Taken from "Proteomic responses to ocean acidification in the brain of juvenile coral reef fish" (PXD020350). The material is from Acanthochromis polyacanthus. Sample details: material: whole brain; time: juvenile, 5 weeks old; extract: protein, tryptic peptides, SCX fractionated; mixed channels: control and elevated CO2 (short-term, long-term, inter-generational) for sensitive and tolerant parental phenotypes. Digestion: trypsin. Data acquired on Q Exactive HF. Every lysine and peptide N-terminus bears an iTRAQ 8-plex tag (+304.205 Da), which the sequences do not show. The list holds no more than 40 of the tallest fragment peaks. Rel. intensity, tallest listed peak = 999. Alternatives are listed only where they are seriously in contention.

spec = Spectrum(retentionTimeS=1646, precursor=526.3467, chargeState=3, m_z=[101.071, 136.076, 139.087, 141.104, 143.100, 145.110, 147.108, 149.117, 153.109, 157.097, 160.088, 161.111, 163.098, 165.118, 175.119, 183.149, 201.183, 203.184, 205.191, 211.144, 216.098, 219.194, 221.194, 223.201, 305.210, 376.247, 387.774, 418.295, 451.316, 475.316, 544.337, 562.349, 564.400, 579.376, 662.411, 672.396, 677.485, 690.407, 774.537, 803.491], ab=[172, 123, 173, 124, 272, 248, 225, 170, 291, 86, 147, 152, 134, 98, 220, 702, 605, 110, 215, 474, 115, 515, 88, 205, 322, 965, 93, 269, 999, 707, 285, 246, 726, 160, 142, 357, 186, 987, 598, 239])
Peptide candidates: {"AVSQIPLLK": "very high"}
Mods: only the fixed ones; Formula: C59[13C]14H129N17[15N]2O18; Monoisotopic mass: 1576.0173 Da; Precursor error: +0.6 ppm; Intensity explained: 64%; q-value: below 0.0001; Species: Acanthochromis polyacanthus; Measured neutral mass: 1576.018 Da
Peak identities: 101.07 is immonium Q | 183.15 is int IP-CO | 211.14 is int IP | 216.10 is int SQ | 305.21 is tag ion | 376.25 is b1 | 387.77 is y4(2+) | 451.32 is y1 | 475.32 is b2 | 544.34 is b3-H2O | 562.35 is b3 | 564.40 is y2 | 662.41 is a4 | 672.40 is b4-H2O | 677.49 is y3 | 690.41 is b4 | 774.54 is y4 | 803.49 is b5